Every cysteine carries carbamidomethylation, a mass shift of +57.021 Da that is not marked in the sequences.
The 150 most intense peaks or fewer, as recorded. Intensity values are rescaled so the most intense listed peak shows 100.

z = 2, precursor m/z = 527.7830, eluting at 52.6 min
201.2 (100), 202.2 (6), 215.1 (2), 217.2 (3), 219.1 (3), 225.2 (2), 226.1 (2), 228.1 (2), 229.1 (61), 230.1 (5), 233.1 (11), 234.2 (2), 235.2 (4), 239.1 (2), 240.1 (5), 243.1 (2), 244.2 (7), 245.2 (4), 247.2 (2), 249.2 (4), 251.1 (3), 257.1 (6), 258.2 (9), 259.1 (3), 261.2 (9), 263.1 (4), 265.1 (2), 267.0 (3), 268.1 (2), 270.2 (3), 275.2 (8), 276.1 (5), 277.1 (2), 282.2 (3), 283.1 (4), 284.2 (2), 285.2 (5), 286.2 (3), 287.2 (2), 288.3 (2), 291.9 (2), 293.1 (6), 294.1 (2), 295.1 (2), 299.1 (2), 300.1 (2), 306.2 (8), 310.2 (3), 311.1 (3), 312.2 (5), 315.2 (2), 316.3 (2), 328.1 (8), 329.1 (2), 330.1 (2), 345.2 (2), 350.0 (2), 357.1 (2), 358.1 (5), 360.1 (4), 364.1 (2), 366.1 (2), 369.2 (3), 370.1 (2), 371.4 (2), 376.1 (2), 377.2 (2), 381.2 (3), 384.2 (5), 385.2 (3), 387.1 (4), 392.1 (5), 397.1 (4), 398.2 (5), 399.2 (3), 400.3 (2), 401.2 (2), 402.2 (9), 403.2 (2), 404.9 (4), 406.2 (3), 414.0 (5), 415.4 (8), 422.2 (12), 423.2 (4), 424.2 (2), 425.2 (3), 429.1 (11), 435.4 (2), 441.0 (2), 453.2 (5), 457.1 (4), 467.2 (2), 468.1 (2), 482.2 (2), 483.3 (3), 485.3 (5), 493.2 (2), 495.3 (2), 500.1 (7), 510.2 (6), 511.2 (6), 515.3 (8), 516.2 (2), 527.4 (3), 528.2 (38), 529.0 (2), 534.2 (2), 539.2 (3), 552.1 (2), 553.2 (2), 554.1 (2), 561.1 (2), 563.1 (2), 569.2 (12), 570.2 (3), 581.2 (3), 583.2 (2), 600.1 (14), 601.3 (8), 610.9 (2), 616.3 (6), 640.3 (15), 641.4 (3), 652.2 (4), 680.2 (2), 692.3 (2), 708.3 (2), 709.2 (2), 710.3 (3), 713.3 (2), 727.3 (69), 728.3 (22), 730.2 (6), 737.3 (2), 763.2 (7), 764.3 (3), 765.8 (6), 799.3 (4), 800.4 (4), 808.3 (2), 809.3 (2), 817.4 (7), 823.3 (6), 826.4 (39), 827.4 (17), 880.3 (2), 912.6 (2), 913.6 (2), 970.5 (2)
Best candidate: DLVSAFFQK, firm
Modifications: none | Theoretical neutral mass: 1053.5495 Da | Error: +1.8 ppm | Bond coverage: 6 of 8 | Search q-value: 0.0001 | Protein: Uncharacterized protein YxbD (yxbD, P46328) | Location: 12-20 | Taxon: Bacillus subtilis | Precursor neutral mass: 1053.551 Da
Fragment annotation:
m/z 201.2: a2
m/z 229.1: b2
m/z 258.2: y2-NH3
m/z 275.2: y2
m/z 310.2: b3-H2O
m/z 328.1: b3
m/z 397.1: b4-H2O
m/z 415.4: b4
m/z 422.2: y3
m/z 423.2: y3 iso1
m/z 569.2: y4
m/z 570.2: y4 iso1
m/z 640.3: y5
m/z 641.4: y5 iso1
m/z 727.3: y6
m/z 728.3: y6 iso1
m/z 826.4: y7
m/z 827.4: y7 iso1

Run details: Species: Bacillus subtilis subsp. subtilis NCIB 3610 = ATCC 6051 = DSM 10. Sample conditions: strain: NCIB 3610; material: pellicle biofilm cells; time: 28 h. Enzyme used for proteolysis: trypsin. Fragmentation: HCD. Low-resolution MS/MS; allow 0.5 m/z on fragment masses.